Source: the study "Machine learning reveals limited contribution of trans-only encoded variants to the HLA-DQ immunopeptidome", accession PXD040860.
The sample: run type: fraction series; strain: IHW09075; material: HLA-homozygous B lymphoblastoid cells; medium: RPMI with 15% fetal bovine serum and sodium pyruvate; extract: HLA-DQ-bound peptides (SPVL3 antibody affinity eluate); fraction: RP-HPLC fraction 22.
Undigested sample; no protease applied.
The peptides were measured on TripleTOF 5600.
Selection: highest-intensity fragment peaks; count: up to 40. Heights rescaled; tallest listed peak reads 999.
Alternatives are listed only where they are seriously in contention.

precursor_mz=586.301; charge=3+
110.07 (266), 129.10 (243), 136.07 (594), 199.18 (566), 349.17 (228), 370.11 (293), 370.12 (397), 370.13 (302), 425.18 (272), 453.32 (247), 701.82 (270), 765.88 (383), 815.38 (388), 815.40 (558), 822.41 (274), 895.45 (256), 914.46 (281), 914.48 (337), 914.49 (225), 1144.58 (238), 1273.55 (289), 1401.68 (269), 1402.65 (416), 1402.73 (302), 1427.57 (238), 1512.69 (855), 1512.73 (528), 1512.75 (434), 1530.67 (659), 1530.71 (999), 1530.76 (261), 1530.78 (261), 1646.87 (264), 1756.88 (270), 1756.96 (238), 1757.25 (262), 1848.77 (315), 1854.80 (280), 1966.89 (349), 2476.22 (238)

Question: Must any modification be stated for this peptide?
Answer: No, there is none to report.

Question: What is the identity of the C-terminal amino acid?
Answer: K = lysine.

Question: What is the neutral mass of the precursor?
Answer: A neutral mass of 1755.881 Da follows from (m/z − 1.00728) × 3.

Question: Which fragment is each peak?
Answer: 349.17 -> y3+, 815.38 -> y7+, 914.46 -> y8+, 1144.58 -> y10+, 1402.65 -> y12+, 701.82 -> y12++, 1530.71 -> y13+, 765.88 -> y13++, 822.41 -> y14++, 129.10 -> y1-H2O+, 1512.69 -> y13-H2O+, 199.18 -> a2+, 1756.88 -> p+, 110.07 -> immonium H

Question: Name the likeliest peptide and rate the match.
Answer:
* IIQEEMVVTEHVSDK	99%

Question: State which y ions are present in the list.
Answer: y3, y7, y8, y10, y12, y13 and y14.

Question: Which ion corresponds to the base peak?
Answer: The identity of the m/z 1530.71 peak is y13+: the last 13 residues (QEEMVVTEHVSDK), charge 1+.

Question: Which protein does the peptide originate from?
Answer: Integral membrane protein 2C (ITM2C, Q9NQX7), residues 197 to 211.

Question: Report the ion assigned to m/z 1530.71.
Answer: Peak m/z 1530.71 -> y13+: the last 13 residues (QEEMVVTEHVSDK), charge 1+.